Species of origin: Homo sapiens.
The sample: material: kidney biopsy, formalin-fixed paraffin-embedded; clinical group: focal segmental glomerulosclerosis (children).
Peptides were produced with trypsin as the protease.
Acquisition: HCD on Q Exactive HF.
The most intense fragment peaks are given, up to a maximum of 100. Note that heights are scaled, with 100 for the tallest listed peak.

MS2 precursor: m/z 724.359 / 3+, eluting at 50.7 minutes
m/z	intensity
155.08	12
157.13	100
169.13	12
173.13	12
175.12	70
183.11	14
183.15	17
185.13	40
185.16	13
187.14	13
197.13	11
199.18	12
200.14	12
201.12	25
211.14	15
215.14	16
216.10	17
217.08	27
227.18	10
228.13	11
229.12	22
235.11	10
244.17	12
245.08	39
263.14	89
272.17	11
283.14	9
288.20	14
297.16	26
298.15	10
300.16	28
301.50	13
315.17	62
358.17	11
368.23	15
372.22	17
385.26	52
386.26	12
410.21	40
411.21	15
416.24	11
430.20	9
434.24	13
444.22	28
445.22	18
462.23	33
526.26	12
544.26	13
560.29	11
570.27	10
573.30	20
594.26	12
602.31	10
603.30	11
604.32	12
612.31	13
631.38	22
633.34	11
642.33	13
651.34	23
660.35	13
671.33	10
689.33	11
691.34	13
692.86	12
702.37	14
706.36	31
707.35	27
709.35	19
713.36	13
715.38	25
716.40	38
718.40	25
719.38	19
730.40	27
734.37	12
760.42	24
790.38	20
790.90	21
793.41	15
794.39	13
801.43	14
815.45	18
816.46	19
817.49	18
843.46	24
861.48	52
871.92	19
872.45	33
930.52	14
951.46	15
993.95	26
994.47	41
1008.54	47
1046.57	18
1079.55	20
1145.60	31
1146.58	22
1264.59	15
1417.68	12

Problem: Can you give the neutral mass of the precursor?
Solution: 2170.055 Da [(m/z − 1.00728) × 3].

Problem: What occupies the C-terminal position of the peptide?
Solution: That is arginine (R).

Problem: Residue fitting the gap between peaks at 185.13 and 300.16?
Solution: The observed gap, 115.03, agrees with the residue mass of aspartate (D), 115.03.

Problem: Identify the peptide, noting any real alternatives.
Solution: ALDEYYDK(+27.99)HFTEFVPLR
Confidence: fairly confident

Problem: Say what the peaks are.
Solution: 157.13 is a(2); 175.12 is y(1); 185.13 is b(2); 288.20 is y(2); 300.16 is b(3); 368.23 is y(3)-NH3; 385.26 is y(3); 573.30 is y(9)(2+); 631.38 is y(5); 651.34 is y(10)(2+); 760.42 is y(6); 790.38 is y(12)(2+); 843.46 is y(7)-H2O; 861.48 is y(7); 871.92 is y(13)(2+); 993.95 is y(15)(2+); 1008.54 is y(8); 1145.60 is y(9)